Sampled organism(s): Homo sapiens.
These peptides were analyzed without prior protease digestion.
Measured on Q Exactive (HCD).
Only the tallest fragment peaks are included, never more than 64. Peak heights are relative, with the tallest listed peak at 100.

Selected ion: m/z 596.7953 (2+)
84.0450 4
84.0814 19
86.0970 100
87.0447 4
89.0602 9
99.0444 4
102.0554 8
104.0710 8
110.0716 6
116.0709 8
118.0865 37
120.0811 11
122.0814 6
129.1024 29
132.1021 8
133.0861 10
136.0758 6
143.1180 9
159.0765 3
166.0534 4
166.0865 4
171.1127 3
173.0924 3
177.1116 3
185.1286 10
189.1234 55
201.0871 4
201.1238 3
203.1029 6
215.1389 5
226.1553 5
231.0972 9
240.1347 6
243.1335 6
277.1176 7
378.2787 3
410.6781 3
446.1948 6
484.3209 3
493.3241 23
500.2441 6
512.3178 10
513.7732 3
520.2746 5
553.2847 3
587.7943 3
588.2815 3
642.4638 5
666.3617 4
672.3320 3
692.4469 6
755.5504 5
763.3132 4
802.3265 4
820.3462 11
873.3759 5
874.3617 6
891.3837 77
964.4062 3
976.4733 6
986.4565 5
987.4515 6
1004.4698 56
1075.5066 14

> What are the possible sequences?
KEFNEDGALAV (secure)

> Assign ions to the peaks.
84.0450 is imm. E-H2O, 84.0814 is imm. K-NH3, 86.0970 is imm. L/I, 102.0554 is imm. E, 118.0865 is y1, 120.0811 is imm. F, 171.1127 is y2-H2O, 185.1286 is int AL, 189.1234 is y2, 240.1347 is b2-H2O, 277.1176 is int EF, 410.6781 is b7²⁺, 446.1948 is b8²⁺, 587.7943 is parent-H2O²⁺, 588.2815 is parent-NH3²⁺, 820.3462 is b7, 873.3759 is b8-H2O, 874.3617 is b8-NH3, 891.3837 is b8, 976.4733 is a9, 986.4565 is b9-H2O, 987.4515 is b9-NH3, 1004.4698 is b9, 1075.5066 is b10